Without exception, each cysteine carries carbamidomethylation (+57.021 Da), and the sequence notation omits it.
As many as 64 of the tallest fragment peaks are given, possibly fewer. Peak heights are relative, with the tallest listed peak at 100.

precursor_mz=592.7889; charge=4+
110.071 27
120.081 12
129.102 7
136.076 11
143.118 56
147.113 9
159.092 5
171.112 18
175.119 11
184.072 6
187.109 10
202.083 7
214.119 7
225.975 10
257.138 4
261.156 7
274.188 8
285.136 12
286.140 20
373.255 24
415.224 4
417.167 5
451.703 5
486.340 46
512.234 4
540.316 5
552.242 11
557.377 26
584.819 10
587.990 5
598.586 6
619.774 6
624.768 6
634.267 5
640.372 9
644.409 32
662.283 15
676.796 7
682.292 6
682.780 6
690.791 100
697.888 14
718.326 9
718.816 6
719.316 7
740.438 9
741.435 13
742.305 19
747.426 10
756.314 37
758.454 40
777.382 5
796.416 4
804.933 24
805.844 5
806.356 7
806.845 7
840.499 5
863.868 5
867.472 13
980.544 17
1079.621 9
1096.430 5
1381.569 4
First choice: HFADFFHNSYGGMVNSALVVR
Confidence in the match: 99%
Chemical formula: C108H154N30O29S; Calculated mass: 2367.1219 Da; Bonds covered: 13 of 20; Observed mass: 2367.126 Da
Interpreted peaks: 175.119 -> y1 +R, 274.188 -> y2 +V, 373.255 -> y3 +V, 486.340 -> y4 +L, 557.377 -> y5 +A, 644.409 -> y6 +S, 758.454 -> y7 +N, 285.136 -> b2 +HF, 451.703 -> b7^2, 552.242 -> b9^2 +NS, 662.283 -> b11^2 +YG, 690.791 -> b12^2 +G, 756.314 -> b13^2 +M, 805.844 -> b14^2 +V, 740.438 -> y7-H2O, 741.435 -> y7-NH3, 840.499 -> y8-NH3, 624.768 -> b10-H2O^2, 257.138 -> a2, 184.072 -> internal-NS-H2O, 202.083 -> internal-NS, 214.119 -> internal-VN, 110.071 -> imm(H), 120.081 -> imm(F), 136.076 -> imm(Y)

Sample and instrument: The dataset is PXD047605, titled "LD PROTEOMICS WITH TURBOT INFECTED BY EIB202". The sample was prepared from Scophthalmus maximus. Proteolysis: trypsin. Instrument: Q Exactive HF; fragmentation: HCD.